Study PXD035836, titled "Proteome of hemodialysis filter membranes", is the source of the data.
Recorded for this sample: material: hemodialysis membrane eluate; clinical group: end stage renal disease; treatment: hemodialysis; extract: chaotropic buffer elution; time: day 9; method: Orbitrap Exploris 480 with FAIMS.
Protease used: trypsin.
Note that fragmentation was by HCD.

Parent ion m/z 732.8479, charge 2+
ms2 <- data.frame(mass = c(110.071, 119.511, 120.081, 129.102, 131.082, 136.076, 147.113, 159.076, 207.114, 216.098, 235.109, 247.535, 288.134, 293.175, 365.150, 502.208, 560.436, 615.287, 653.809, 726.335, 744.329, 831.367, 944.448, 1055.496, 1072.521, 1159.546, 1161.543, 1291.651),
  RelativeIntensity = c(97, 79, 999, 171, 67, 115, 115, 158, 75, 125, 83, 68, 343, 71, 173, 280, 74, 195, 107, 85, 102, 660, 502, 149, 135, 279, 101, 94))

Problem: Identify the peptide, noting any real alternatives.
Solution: GTFSQLSELHCDK
ID confidence: high, 99%
Also possible: -

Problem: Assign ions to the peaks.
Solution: 110.071 Imm-H, 120.081 Imm-F, 129.102 y(1)-H2O, 131.082 a(2), 147.113 y(1), 159.076 b(2), 207.114 FS-CO internal, 216.098 SQ internal, 235.109 FS internal, 288.134 b(3)-H2O, 365.150 y(3), 502.208 y(4), 615.287 y(5), 653.809 y(11)(2+), 744.329 y(6), 831.367 y(7), 944.448 y(8), 1159.546 y(10)

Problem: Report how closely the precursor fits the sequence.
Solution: The expected m/z is 732.8430, making the error +6.7 ppm.

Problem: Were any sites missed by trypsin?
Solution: None were missed.

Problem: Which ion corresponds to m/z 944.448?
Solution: m/z 944.448 = y(8); the last 8 residues (LSELHCDK), charge 1+.